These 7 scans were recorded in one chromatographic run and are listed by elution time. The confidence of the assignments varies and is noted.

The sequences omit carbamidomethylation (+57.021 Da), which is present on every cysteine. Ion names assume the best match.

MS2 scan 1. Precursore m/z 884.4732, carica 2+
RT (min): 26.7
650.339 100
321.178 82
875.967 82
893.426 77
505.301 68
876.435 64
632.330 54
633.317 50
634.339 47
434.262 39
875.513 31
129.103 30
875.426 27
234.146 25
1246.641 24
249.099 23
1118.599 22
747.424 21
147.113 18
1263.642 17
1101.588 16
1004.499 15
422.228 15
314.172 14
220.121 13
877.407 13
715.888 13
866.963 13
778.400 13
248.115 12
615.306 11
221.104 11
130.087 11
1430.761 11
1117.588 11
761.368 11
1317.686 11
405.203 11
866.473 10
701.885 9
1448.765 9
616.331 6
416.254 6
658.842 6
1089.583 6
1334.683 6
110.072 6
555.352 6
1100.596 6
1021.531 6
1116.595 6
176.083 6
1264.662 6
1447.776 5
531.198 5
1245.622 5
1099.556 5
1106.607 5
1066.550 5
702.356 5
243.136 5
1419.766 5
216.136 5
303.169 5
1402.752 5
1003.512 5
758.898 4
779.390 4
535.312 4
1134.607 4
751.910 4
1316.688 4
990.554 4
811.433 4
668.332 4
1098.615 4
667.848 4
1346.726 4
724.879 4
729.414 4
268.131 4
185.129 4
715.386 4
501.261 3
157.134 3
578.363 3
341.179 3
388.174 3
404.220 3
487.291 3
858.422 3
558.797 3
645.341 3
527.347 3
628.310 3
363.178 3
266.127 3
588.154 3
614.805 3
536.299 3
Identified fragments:
- b5, 650.34
- y3, 321.18
- prec-NH3^2, 875.97
- b7, 893.43
- y5, 505.30
- b10^2, 632.33
- b5-NH3, 633.32
- y6, 634.34
- y4, 434.26
- y8, 875.51
- y1-H2O, 129.10
- b7-H2O, 875.43
- y2, 234.15
- b10-NH3, 1246.64
- b2-NH3, 249.10
- y10, 1118.60
- y7, 747.42
- y1, 147.11
- b10, 1263.64
- y10-NH3, 1101.59
- b8-NH3, 1004.50
- b3, 422.23
- int IEA, 314.17
- b6, 778.40
- b2-H2O, 248.12
- y1-NH3, 130.09
- b12-NH3, 1430.76
- b9-NH3, 1117.59
- b6-NH3, 761.37
- b3-NH3, 405.20
- y6-H2O, 616.33
- y4-H2O, 416.25
- b11-H2O^2, 658.84
- b11, 1334.68
- immonium H, 110.07
- y10-H2O, 1100.60
- b8, 1021.53
- b9-H2O, 1116.60
- b12, 1447.78
- b10-H2O, 1245.62
- a9, 1106.61
- int IE, 243.14
- y2-H2O, 216.14
- y3-H2O, 303.17
- b8-H2O, 1003.51
- b13-H2O^2, 758.90
- b4, 535.31
- b9, 1134.61
- y13^2, 751.91
- b11-H2O, 1316.69
- y9, 990.55
- b14^2, 811.43
- b11^2, 667.85
- y12, 1346.73
- y7-H2O, 729.41
- int AL, 185.13
- b12-H2O^2, 715.39
- int AL-CO, 157.13
- b3-H2O, 404.22
- y5-H2O, 487.29
- b9-H2O^2, 558.80
- b2, 266.13
Peptide call: QHRLDQDKIEALSSK
Probability: 0.99
Not ruled out: nothing close

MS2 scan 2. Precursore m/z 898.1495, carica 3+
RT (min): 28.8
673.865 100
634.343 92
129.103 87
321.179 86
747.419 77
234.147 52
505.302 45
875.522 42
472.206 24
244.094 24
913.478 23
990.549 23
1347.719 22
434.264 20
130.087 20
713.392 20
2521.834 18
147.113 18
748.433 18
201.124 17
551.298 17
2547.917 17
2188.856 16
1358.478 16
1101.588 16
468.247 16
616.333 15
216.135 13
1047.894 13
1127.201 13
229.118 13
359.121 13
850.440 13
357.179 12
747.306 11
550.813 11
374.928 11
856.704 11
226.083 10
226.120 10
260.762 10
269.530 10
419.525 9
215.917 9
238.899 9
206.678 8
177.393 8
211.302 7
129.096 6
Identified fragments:
- y1-H2O, 129.10
- y3, 321.18
- y2, 234.15
- y5, 505.30
- y8, 875.52
- y9, 990.55
- y4, 434.26
- y1-NH3, 130.09
- y1, 147.11
- y2-H2O, 216.14
Peptide call: (+42.01)-YKQIQLELECINKDEKLALSSK
Probability: 0.90
Not ruled out: nothing close

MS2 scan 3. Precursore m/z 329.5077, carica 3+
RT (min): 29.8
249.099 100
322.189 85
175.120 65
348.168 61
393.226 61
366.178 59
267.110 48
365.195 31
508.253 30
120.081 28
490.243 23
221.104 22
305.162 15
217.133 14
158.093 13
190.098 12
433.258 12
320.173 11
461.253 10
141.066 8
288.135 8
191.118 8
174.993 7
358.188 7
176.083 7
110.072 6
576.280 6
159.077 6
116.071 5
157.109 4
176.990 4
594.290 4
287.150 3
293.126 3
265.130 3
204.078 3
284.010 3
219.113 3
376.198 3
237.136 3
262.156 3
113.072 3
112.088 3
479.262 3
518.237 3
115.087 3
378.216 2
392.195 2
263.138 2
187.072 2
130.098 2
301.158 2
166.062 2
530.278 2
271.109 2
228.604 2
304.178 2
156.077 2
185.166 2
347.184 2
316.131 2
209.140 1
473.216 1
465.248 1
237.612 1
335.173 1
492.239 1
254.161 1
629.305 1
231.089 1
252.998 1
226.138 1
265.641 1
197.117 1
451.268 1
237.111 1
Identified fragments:
- b2-H2O, 249.10
- y2, 322.19
- y1, 175.12
- b3-H2O, 348.17
- y3, 393.23
- b3, 366.18
- b2, 267.11
- y4, 508.25
- immonium F, 120.08
- y4-H2O, 490.24
- y2-NH3, 305.16
- y1-NH3, 158.09
- b4-H2O, 461.25
- int AF-CO, 191.12
- immonium H, 110.07
- b5-H2O, 576.28
- int DA-CO, 159.08
- y1-H2O, 157.11
- b5, 594.29
- int AF, 219.11
- y3-NH3, 376.20
- int HV, 237.14
- immonium R-NH3, 112.09
- b4, 479.26
- int DA, 187.07
- y2-H2O, 304.18
- int HV-CO, 209.14
- int HVID, 465.25
- y3^2, 197.12
- a4, 451.27
Peptide call: EHVIDAFR
Probability: 0.99
Not ruled out: nothing close

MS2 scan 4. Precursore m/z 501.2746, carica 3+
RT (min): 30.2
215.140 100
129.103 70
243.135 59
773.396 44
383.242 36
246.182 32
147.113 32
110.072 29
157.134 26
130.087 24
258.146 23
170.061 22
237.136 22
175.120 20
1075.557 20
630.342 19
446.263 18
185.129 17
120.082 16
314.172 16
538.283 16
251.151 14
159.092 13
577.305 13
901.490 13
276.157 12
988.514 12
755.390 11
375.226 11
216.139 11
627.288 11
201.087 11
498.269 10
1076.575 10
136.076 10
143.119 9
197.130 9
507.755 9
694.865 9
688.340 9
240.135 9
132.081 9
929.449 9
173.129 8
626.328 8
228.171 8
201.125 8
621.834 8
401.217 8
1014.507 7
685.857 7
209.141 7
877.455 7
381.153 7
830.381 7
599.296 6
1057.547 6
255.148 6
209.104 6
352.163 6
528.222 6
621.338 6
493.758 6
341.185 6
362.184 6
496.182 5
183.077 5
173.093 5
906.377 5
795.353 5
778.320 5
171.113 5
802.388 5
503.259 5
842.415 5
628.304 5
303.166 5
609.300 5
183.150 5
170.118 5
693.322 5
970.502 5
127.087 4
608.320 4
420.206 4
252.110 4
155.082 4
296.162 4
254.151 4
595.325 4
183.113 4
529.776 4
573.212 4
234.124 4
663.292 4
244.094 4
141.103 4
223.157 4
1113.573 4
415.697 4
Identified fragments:
- a2, 215.14
- b2, 243.14
- y6, 773.40
- y1, 175.12
- y9, 1075.56
- y11^2, 630.34
- b3, 314.17
- y9^2, 538.28
- y7, 901.49
- y8, 988.51
- y6-H2O, 755.39
- y12^2, 694.87
- y11-NH3^2, 621.83
- y12-H2O^2, 685.86
- y9-H2O, 1057.55
- y11-H2O^2, 621.34
- y8-H2O, 970.50
- b3-H2O, 296.16
- y9-NH3^2, 529.78
Peptide call: IEALSSKVQ(+0.98)QLER
Probability: 0.55
Not ruled out: IEALSSKVQQ(+0.98)LER 0.30; something else 0.15
Too few site-determining ions to place the modification firmly.

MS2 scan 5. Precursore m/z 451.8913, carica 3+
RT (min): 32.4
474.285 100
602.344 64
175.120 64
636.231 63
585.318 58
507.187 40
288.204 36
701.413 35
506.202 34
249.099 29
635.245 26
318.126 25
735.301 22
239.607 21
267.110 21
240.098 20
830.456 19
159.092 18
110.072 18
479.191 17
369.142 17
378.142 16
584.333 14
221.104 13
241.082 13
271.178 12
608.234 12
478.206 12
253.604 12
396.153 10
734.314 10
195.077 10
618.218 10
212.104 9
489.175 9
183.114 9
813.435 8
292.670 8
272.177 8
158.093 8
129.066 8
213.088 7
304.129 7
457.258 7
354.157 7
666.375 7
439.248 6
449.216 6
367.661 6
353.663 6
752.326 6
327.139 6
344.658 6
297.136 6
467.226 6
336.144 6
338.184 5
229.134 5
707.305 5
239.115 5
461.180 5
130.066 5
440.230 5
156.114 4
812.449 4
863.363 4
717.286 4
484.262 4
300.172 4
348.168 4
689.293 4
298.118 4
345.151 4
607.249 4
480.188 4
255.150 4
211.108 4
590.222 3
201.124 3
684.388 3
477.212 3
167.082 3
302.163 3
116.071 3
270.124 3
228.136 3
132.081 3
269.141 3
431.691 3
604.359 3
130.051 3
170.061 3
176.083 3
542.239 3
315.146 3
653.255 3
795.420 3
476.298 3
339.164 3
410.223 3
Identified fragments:
- y3, 474.29
- y4, 602.34
- y1, 175.12
- b5-NH3, 636.23
- y4-NH3, 585.32
- b4-NH3, 507.19
- y2, 288.20
- y5, 701.41
- b4-H2O, 506.20
- int EH-H2O, 249.10
- b5-H2O, 635.25
- b5-H2O^2, 318.13
- b6-NH3, 735.30
- int EH, 267.11
- b2-H2O, 240.10
- y6, 830.46
- immonium W, 159.09
- immonium H, 110.07
- b3-H2O, 369.14
- int Q(+0.98)EH-H2O, 378.14
- y4-H2O, 584.33
- b2-NH3, 241.08
- y2-NH3, 271.18
- b4-H2O^2, 253.60
- int Q(+0.98)EH, 396.15
- b6-H2O, 734.31
- y6-NH3, 813.44
- int WL-CO, 272.18
- y1-NH3, 158.09
- y3-NH3, 457.26
- b6-H2O^2, 367.66
- b6, 752.33
- y3-NH3^2, 229.13
- int EH-CO, 239.12
- y6-H2O, 812.45
- b7-NH3, 863.36
- y7^2, 484.26
- int WL, 300.17
- y5-NH3, 684.39
- int VQ, 228.14
- b7-H2O^2, 431.69
- int QW, 315.15
- b5, 653.26
Peptide call: QQ(+0.98)EHEVQWLR
Probability: 0.95
Not ruled out: nothing close

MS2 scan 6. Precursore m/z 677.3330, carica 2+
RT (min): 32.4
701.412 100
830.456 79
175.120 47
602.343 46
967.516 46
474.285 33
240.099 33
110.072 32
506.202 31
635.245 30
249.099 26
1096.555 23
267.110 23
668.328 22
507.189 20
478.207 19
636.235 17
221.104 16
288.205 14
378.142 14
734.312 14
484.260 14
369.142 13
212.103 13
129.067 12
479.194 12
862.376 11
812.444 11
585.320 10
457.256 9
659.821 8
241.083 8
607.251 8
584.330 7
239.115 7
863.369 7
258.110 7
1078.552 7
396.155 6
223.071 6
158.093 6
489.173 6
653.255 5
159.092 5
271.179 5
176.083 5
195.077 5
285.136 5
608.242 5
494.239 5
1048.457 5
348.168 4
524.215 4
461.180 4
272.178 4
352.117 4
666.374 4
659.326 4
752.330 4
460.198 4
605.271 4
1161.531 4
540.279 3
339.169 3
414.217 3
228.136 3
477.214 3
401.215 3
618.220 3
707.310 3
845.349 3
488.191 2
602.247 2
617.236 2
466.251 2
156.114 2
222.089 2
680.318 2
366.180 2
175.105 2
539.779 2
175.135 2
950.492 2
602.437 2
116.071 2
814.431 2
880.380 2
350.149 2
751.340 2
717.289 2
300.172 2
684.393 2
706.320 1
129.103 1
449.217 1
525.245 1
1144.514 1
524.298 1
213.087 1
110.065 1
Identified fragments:
- y5, 701.41
- y6, 830.46
- y1, 175.12
- y4, 602.34
- y7, 967.52
- y3, 474.29
- b2-H2O, 240.10
- immonium H, 110.07
- b4-H2O, 506.20
- b5-H2O, 635.25
- int EH-H2O, 249.10
- y8, 1096.56
- int EH, 267.11
- prec-H2O^2, 668.33
- b4-NH3, 507.19
- b5-NH3, 636.24
- y2, 288.21
- int EHE-H2O, 378.14
- b6-H2O, 734.31
- y7^2, 484.26
- b3-H2O, 369.14
- b7-H2O, 862.38
- y6-H2O, 812.44
- y4-NH3, 585.32
- y3-NH3, 457.26
- b2-NH3, 241.08
- y4-H2O, 584.33
- int EH-CO, 239.12
- b2, 258.11
- y8-H2O, 1078.55
- int EHE, 396.16
- y1-NH3, 158.09
- b5, 653.26
- immonium W, 159.09
- y2-NH3, 271.18
- int HEVQ, 494.24
- b8-H2O, 1048.46
- int HEV-H2O, 348.17
- b4, 524.22
- int WL-CO, 272.18
- b6, 752.33
- b9-H2O, 1161.53
- int VQW, 414.22
- int VQ, 228.14
- int HEV, 366.18
- y8-H2O^2, 539.78
- y7-NH3, 950.49
- b7, 880.38
- int WL, 300.17
Peptide call: Q(+0.98)QEHEVQWLR
Probability: 0.70
Not ruled out: QQ(+0.98)EHEVQWLR 0.30
Too few site-determining ions to place the modification firmly.

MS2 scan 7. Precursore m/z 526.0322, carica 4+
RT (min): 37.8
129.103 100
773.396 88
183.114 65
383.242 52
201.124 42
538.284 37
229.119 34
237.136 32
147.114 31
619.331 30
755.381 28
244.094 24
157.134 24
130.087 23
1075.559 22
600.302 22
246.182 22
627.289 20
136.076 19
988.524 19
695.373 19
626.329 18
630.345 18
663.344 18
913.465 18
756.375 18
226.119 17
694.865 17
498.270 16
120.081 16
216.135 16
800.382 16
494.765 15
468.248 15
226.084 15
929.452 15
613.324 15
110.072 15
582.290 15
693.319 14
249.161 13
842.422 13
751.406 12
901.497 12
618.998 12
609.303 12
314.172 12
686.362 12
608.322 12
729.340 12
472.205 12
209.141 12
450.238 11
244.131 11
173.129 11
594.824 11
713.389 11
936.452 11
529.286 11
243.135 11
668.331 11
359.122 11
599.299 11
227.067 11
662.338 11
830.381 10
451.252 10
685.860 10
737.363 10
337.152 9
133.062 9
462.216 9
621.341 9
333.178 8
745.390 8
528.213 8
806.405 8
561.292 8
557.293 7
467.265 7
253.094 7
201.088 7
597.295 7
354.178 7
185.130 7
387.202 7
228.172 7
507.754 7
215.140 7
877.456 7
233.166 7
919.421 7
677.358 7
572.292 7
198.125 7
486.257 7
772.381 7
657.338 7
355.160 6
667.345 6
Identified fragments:
- y6, 773.40
- a2, 201.12
- y9^2, 538.28
- b2, 229.12
- y9, 1075.56
- b5, 600.30
- y8, 988.52
- b6-H2O, 695.37
- y11^2, 630.35
- y17^3, 663.34
- b8, 913.47
- y6-NH3, 756.38
- y12^2, 694.87
- y8^2, 494.77
- b5-H2O, 582.29
- b7, 842.42
- y13^2, 751.41
- y7, 901.50
- y12-NH3^2, 686.36
- b4, 472.21
- y10^2, 594.82
- b6, 713.39
- y9-H2O^2, 529.29
- y7^2, 451.25
- y12-H2O^2, 685.86
- y11-H2O^2, 621.34
- b10^2, 557.29
- y6^2, 387.20
- y8-NH3^2, 486.26
Peptide call: LDQDKIEALSSKVQ(+0.98)QLER
Probability: 0.45
Not ruled out: LDQDKIEALSSKVQQ(+0.98)LER 0.45
Too few site-determining ions to place the modification firmly.

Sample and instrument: The sample originates from Homo sapiens. The proteins underwent trypsin digestion. Fragmentation used: HCD.